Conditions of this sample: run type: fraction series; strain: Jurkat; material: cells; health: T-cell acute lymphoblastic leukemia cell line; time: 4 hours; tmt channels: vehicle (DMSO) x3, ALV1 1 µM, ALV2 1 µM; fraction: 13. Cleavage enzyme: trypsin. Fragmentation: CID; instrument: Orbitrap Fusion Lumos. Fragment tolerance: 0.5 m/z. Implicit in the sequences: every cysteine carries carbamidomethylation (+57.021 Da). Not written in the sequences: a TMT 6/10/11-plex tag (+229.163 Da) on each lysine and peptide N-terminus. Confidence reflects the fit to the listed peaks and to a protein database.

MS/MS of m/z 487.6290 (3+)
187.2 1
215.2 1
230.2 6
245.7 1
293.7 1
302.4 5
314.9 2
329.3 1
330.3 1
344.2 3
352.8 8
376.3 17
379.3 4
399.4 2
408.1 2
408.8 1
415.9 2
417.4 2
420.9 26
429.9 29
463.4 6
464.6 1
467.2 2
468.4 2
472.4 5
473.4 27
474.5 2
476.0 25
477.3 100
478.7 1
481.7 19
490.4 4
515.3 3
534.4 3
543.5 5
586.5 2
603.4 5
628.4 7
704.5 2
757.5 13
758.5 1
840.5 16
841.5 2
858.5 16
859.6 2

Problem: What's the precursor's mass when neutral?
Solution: 1459.865 Da [(m/z − 1.00728) × 3].

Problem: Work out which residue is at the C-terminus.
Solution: Lysine, K.

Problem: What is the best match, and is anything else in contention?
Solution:
* GDILETLNK [very strong]

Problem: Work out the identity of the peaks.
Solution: 376.3 (y1), 490.4 (y2), 603.4 (y3), 302.4 (y3²⁺), 704.5 (y4), 352.8 (y4²⁺), 417.4 (y5²⁺), 515.3 (b3), 628.4 (b4), 757.5 (b5), 379.3 (b5²⁺), 858.5 (b6), 429.9 (b6²⁺), 543.5 (b8²⁺), 472.4 (y2-H2O), 473.4 (y2-NH3), 586.5 (y3-NH3), 840.5 (b6-H2O), 420.9 (b6-H2O²⁺), 477.3 (b7-H2O²⁺), 534.4 (b8-H2O²⁺), 481.7 (precursor-H2O³⁺), 474.5 (y2-NH3 iso1), 758.5 (b5 iso1), 841.5 (b6-H2O iso1), 859.6 (b6 iso1)

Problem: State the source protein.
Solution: Mitotic deacetylase-associated SANT domain protein (MIDEAS, Q6PJG2), residues 800 to 808.

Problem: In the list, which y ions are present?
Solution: y1, y2, y3, y4 and y5.